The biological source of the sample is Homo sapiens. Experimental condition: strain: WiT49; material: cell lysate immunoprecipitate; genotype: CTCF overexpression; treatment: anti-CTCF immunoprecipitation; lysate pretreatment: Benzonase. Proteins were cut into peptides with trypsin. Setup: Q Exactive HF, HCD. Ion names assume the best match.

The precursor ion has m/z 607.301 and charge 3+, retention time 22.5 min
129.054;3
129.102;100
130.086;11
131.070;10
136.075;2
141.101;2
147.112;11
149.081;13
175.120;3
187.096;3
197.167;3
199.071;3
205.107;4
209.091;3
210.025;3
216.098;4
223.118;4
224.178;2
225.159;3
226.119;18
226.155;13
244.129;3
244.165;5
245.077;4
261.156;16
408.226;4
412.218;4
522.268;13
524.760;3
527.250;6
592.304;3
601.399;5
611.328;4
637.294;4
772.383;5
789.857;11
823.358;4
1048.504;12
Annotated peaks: y1 = 147.11; y2 = 261.16; y3 = 408.23; y4 = 522.27; y5 = 637.29; y7 = 823.36; y9 = 1048.50; y9²⁺ = 524.76; y14²⁺ = 789.86; b7 = 772.38; b11²⁺ = 592.30; y1-H2O = 129.10; y1-NH3 = 130.09; y2-NH3 = 244.13; b2-H2O = 224.18; b2-NH3 = 225.16; internal PKAD = 412.22; internal PKADN[+0.9840] = 527.25
Plausible peptides:
1. KLN[+0.9840]ESQAPKADN[+0.9840]NFNK (55%)
2. KLNESQ[+0.9840]APKADN[+0.9840]NFNK (25%)
3. KLN[+0.9840]ESQAPKADNN[+0.9840]FNK (5%)
The doubt is over which residue is modified.
Protein match: Immunoglobulin G-binding protein A (spa, P38507)
Organism: Staphylococcus aureus
Observed mass: 1818.881 Da